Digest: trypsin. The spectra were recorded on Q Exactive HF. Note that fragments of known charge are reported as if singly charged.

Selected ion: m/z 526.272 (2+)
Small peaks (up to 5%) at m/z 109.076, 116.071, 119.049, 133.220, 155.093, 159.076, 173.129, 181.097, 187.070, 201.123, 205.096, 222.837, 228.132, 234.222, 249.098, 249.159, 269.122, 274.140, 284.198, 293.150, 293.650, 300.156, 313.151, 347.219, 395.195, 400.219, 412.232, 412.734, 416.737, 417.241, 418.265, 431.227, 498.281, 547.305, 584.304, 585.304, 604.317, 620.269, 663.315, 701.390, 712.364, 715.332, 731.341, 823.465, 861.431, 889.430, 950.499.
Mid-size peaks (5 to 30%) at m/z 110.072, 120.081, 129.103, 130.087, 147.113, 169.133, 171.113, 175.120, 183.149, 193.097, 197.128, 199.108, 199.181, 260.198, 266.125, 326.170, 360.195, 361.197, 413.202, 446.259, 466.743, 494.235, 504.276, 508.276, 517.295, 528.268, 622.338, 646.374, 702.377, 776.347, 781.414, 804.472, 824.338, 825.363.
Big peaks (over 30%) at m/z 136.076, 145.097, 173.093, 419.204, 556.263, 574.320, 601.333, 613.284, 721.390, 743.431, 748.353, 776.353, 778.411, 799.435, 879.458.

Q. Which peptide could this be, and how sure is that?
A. TATGFGAGEIK, probability 0.90

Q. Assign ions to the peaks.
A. F immonium = 120.08; y1-H2O = 129.10; y1-NH3 = 130.09; a2 = 145.10; y1 = 147.11; b2 = 173.09; y2 = 260.20; b3 = 274.14; GEI internal = 300.16; b4-H2O = 313.15; y7++ = 361.20; y9-H2O++ = 431.23; y4 = 446.26; y10-H2O++ = 466.74; y5 = 517.30; y6 = 574.32; b8 = 663.32; y7 = 721.39; y8 = 778.41; y9 = 879.46; y10 = 950.50

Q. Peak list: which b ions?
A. b2, b3 and b8.

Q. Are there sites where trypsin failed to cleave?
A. The peptide contains none.